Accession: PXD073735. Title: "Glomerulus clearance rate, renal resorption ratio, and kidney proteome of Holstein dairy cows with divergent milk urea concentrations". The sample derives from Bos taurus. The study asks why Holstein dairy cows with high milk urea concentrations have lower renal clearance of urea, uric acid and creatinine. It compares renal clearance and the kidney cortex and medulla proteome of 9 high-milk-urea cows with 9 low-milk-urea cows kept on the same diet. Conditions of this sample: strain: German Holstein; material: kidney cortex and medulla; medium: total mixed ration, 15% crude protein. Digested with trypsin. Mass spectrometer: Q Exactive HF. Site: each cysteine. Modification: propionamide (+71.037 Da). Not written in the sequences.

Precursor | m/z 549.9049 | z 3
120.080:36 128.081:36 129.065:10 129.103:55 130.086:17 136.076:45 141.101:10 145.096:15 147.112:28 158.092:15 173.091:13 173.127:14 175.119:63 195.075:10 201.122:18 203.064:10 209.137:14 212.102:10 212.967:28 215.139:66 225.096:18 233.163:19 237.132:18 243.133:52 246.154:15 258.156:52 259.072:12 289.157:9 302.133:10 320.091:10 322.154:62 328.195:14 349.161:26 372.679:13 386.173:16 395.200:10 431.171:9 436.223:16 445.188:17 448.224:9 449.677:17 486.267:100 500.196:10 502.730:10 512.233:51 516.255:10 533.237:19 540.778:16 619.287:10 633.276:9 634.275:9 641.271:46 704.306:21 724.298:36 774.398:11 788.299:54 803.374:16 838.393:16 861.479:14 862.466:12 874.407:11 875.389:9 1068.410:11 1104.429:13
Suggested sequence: LESDVSTQM(ox)EYCR
Confidence: 0.99
Mods: oxidation on M9
Chemical formula: C66H106N18O27S2
Monoisotopic mass: 1646.6916 Da
Cleavages seen: 8 of 12
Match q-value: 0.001
Protein match: Fibrinogen beta chain (FGB, P02676)
Organism: Bos taurus
Observed mass: 1646.693 Da
Ions assigned:
120.080 36 ?
128.081 36 ?
129.065 10 ?
129.103 55 ?
130.086 17 ?
136.076 45 Imm-Y
141.101 10 ?
145.096 15 ?
147.112 28 ?
158.092 15 y1-NH3
173.091 13 ?
173.127 14 ?
175.119 63 y1
195.075 10 ?
201.122 18 ?
203.064 10 ?
209.137 14 ?
212.102 10 ?
212.967 28 ?
215.139 66 a2
225.096 18 ?
233.163 19 ?
237.132 18 ?
243.133 52 b2
246.154 15 ?
258.156 52 ?
259.072 12 ?
289.157 9 ?
302.133 10 SDV internal
320.091 10 ?
322.154 62 ?
328.195 14 ?
349.161 26 y2
372.679 13 ?
386.173 16 ?
395.200 10 ?
431.171 9 ?
436.223 16 ?
445.188 17 b4
448.224 9 ?
449.677 17 y6-H2O++
486.267 100 ?
500.196 10 y7-H2O++
502.730 10 ?
512.233 51 y3
516.255 10 ?
533.237 19 ?
540.778 16 ?
619.287 10 ?
633.276 9 ?
634.275 9 ?
641.271 46 y4
704.306 21 ?
724.298 36 ?
774.398 11 ?
788.299 54 y5
803.374 16 ?
838.393 16 ?
861.479 14 ?
862.466 12 ?
874.407 11 ?
875.389 9 ?
1068.410 11 ?
1104.429 13 y8